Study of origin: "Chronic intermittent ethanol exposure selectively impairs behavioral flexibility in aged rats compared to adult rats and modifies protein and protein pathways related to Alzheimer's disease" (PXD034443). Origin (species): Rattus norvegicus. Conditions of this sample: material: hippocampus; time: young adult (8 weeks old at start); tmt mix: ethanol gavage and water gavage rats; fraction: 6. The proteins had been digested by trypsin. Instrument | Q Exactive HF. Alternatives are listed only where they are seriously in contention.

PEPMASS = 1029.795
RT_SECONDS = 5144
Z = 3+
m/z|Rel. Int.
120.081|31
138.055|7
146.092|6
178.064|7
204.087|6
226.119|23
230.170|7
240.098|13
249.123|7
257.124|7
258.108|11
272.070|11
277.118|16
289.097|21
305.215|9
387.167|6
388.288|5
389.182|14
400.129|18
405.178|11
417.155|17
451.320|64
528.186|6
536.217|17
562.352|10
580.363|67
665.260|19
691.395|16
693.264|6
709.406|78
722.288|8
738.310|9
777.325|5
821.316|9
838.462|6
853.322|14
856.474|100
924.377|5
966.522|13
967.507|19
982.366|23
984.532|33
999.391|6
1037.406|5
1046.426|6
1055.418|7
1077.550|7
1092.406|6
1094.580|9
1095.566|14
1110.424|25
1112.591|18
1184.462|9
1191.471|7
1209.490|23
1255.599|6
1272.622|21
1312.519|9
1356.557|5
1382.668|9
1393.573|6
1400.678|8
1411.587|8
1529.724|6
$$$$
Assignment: TTPQYM[Oxidation]EGMEQVFEQC[Carbamidomethyl]QQFEEK[TMTpro]
Assignment confidence: 90%
Runners-up: TTP[Oxidation]QYMEGMEQVFEQC[Carbamidomethyl]QQFEEK[TMTpro] (confidence 5%)
These differ only in where the modification sits.
Intensity explained: 77%
Bonds covered: 15 of 21
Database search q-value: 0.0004
Species: Rattus norvegicus
Order taken from the database: T1-M6, E7-G8
Peak assignments (first sequence): {"y1": 451.320, "y2": 580.363, "y3": 709.406, "y4": 856.474, "y5": 984.532, "y6": 1112.591, "y7": 1272.622, "y8": 1400.678, "y9": 1529.724, "b6": 738.310, "b8": 924.377, "b9": 1055.418, "b10": 1184.462, "b11": 1312.519, "b12": 1411.587, "y2-H2O": 562.352, "y3-H2O": 691.395, "y4-H2O": 838.462, "y5-H2O": 966.522, "y5-NH3": 967.507, "y6-H2O": 1094.580, "y6-NH3": 1095.566, "y7-NH3": 1255.599, "y8-H2O": 1382.668, "b9-H2O": 1037.406, "b12-H2O": 1393.573, "int(PQ)": 226.119, "int(EQ-H2O)": 240.098, "int(FE-CO)": 249.123, "int(QQ)": 257.124, "int(EQ)": 258.108, "int(FE)": 277.118, "int(QC[Carbamidomethyl])": 289.097, "int(FEQ-H2O)": 387.167, "int(PQY)": 389.182, "int(FEQ)": 405.178, "int(QC[Carbamidomethyl]Q)": 417.155, "int(PQYM[Oxidation])": 536.217, "int(PQYM[Oxidation]E)": 665.260, "immonium F": 120.081, "whole tag": 305.215}